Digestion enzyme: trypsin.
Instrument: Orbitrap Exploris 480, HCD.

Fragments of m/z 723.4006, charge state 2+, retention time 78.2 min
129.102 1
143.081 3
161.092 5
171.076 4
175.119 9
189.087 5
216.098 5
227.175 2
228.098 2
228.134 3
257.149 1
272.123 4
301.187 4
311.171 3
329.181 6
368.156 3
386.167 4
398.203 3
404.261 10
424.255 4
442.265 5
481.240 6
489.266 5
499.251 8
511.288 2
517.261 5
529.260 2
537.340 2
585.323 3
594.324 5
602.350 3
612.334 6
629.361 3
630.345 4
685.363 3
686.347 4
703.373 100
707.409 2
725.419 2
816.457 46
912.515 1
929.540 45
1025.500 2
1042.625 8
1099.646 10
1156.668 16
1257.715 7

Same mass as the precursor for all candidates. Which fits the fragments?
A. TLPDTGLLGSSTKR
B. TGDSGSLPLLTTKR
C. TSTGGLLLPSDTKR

Best fit: C

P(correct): 0.99
Interpreted peaks:
175.119 y1+ +R
404.261 y3+ +TK
703.373 y6+ +PSD
816.457 y7+ +L
929.540 y8+ +L
1042.625 y9+ +L
1099.646 y10+ +G
1156.668 y11+ +G
1257.715 y12+ +T
629.361 y12++
189.087 b2+ +TS
517.261 b6+
630.345 b7+ +L
685.363 y6-H2O+
686.347 y6-NH3+
912.515 y8-NH3+
171.076 b2-H2O+
272.123 b3-H2O+
386.167 b5-H2O+
499.251 b6-H2O+
612.334 b7-H2O+
725.419 b8-H2O+
161.092 a2+
489.266 a6+
602.350 a7+
216.098 int TGG
227.175 int LL
228.134 int GGL
329.181 int TGGL
529.260 int PSDTK